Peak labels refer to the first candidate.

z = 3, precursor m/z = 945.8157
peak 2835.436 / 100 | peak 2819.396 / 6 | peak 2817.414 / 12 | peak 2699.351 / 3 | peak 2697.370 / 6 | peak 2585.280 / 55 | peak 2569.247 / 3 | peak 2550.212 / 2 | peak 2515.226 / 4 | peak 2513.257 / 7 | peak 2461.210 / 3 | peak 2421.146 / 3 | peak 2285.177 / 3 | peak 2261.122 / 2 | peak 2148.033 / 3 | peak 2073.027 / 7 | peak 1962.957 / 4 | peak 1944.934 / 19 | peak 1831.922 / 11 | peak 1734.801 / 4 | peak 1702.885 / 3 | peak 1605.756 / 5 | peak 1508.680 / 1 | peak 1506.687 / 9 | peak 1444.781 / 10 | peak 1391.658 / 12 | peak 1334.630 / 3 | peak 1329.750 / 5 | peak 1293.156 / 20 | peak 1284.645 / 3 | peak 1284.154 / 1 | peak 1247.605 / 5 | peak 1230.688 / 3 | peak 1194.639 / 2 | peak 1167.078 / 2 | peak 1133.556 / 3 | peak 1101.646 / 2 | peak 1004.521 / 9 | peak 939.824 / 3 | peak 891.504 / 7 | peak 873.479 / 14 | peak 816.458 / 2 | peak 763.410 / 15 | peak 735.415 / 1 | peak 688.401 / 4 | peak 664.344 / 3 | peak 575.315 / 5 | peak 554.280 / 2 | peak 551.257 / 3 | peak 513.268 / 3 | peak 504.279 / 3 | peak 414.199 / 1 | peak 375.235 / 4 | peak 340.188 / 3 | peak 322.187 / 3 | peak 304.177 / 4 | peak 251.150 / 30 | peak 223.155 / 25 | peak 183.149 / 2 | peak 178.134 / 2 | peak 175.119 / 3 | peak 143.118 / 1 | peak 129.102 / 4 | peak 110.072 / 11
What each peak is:
175.119,y1
375.235,y3
504.279,y4
575.315,y5
688.401,y6
816.458,y7
873.479,y8
1004.521,y9
1133.556,y10
1247.605,y11
1334.630,y12
1391.658,y13
1506.687,y14
1605.756,y15
1734.801,y16
1944.934,y18
2073.027,y19
2285.177,y21
2585.280,y25
1293.156,y25^2
251.150,b2
322.187,b3
551.257,b6
664.344,b7
763.410,b8
891.504,b9
1101.646,b11
1230.688,b12
1329.750,b13
1444.781,b14
1702.885,b17
1831.922,b18
1962.957,b19
2148.033,b21
2261.122,b22
2461.210,b24
1284.154,y25-H2O^2
1284.645,y25-NH3^2
304.177,b3-H2O
223.155,a2
735.415,a8
2835.436,p
340.188,internal PIE
554.280,internal PIEVD
110.072,immonium H
Possible peptides:
1. HIAGGDLVKPIEVDGSNEMGQLAESLR, secure
Formula: C120H199N35O42S | Calculated mass: 2834.4233 Da | Bond coverage: 21 of 26 | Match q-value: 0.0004 | Taxon: Escherichia coli | Order taken from the database: H1-I2, G4-D6, P10-I11, S25-L26

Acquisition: The origin of the sample is Escherichia coli. Conditions of this sample: strain: chi1488 (minicell-producing); material: minicells (cell poles); extract: anti-GFP pull-down of MS2-GFP-bound RNA, on-bead tryptic digest. The digestion used trypsin. Instrument for these spectra: Q Exactive Plus. Multiply charged fragments may be listed at their singly charged m/z, since the data were charge-deconvoluted.